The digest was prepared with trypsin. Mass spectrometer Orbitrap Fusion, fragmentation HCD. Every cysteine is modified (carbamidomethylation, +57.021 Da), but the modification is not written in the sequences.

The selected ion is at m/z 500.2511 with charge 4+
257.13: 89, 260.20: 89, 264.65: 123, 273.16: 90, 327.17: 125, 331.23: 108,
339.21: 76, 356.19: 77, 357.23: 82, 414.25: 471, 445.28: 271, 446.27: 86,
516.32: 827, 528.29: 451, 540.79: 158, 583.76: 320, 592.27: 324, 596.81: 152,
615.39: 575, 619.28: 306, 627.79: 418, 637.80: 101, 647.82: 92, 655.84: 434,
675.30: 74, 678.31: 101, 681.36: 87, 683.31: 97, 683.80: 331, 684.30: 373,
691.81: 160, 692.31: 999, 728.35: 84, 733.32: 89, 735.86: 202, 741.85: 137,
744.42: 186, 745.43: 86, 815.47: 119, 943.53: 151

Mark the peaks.
b12++	692.31
y5+	516.32
y6+	615.39
b4+	414.25
b5+	528.29
y12++	655.84
b11++	627.79
b12-NH3++ iso1	684.30
b12-NH3++	683.80
b10++	592.27
b10-NH3++	583.76
b11-NH3++	619.28
y4+	445.28
y13++	735.86
y7+	744.42
y10++	540.79
y11-NH3++	596.81
y9+	943.53
b13++	741.85
b5++	264.65
y8+	815.47
y3+	331.23
b12-H2O++	683.31
int(ANA)	257.13
y2+	260.20
b13-NH3++	733.32
b3+	357.23
int(VANA)	356.19
b3-H2O+	339.21

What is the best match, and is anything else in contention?
RVTGNCTQ[+0.9840]HQAEVANAIK 95%

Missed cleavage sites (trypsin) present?
No cut occurred after R1, so the count is 1.

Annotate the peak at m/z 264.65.
The identity of the m/z 264.65 peak is b5++: the first 5 residues (RVTGN), charge 2+.

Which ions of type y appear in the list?
y2, y3, y4, y5, y6, y7, y8, y9, y10, y12 and y13.

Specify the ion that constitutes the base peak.
Peak m/z 692.31 -> b12++: the first 12 residues (RVTGNCTQHQAE), charge 2+.